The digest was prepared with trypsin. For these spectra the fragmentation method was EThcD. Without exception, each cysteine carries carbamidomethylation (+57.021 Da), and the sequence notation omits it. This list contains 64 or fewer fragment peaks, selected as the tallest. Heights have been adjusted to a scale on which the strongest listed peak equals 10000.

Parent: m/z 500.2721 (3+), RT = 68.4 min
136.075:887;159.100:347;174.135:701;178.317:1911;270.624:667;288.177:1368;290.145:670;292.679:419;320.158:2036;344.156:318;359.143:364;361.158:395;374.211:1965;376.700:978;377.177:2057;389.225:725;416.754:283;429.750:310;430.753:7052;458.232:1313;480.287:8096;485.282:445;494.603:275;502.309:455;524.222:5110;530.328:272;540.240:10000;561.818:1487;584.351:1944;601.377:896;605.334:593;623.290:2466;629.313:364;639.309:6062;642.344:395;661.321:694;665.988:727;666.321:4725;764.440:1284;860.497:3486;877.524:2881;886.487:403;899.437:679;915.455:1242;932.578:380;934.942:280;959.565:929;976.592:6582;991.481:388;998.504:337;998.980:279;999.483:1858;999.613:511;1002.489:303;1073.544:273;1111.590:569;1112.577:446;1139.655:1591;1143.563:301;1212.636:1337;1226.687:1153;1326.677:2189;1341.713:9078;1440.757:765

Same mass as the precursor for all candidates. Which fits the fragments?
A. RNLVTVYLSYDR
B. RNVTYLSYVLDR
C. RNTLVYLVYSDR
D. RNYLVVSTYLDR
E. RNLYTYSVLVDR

RNTLVYLVYSDR, choice C.

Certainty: 99%
Annotation:
  136.075 imm. Y
  159.100 z1
  174.135 c1
  270.624 y4(2+)
  288.177 c2
  290.145 y2
  292.679 b5(2+)
  320.158 y5(2+)
  361.158 z3
  374.211 b6(2+)
  376.700 y6(2+)
  377.177 y3
  389.225 c3
  430.753 b7(2+)
  458.232 y7(2+)
  480.287 b8(2+)
  485.282 b4
  502.309 c4
  524.222 z4
  540.240 y4
  561.818 b9(2+)
  584.351 b5
  601.377 c5
  605.334 b10(2+)
  623.290 z5
  639.309 y5
  764.440 c6
  860.497 b7
  877.524 c7
  899.437 z7
  915.455 y7
  959.565 b8
  976.592 c8
  998.504 z8
  1111.590 z9
  1139.655 c9
  1212.636 z10
  1226.687 c10
  1326.677 z11
  1341.713 c11